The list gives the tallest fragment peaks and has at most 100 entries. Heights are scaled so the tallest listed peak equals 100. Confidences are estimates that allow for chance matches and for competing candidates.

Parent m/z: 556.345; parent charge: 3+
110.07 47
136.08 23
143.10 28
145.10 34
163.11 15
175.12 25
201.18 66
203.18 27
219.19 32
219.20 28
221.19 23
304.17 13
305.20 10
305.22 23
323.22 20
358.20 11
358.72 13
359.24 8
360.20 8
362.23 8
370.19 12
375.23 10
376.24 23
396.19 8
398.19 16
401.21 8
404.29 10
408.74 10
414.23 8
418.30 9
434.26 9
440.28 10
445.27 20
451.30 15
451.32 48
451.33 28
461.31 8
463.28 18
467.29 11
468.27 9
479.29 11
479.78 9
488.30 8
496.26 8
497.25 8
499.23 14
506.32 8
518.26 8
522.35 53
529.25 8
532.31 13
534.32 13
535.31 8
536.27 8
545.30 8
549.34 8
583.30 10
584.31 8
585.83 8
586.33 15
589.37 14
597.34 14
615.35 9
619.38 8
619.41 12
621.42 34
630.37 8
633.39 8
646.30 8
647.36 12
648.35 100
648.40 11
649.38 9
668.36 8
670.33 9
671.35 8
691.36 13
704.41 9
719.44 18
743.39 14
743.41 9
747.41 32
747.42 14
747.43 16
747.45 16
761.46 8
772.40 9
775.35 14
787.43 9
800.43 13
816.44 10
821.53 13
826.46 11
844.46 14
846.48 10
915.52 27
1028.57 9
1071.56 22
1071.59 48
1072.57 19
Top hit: [iTRAQ8plex]-ASANVVSIVAK[iTRAQ8plex]
Match confidence: high
Molecular formula: C60[13C]14H131N19[15N]2O21
Monoisotopic mass: 1666.0239 Da
Share of listed intensity explained: 24%
Bonds covered: 9 of 10
Observed mass: 1666.013 Da
Fragment annotation: 648.35 -> b4; 522.35 -> y2; 451.32 -> y1; 621.42 -> y3; 915.52 -> b7-H2O; 376.24 -> b1; 445.27 -> b2-H2O; 463.28 -> b2; 747.43 -> b5; 534.32 -> b3; 821.53 -> y5; 846.48 -> b6; 359.24 -> y4-NH3^2+; 506.32 -> a3

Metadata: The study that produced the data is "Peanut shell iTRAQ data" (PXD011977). The analysed material came from Arachis hypogaea. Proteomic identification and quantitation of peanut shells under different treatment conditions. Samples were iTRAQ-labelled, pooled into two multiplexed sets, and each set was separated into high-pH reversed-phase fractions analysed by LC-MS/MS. The sample: run type: fraction series; material: shell; extract: high-pH reversed-phase peptide fraction; itraq channels: mixed treatment conditions. Digest: trypsin. These spectra were measured on TripleTOF 5600.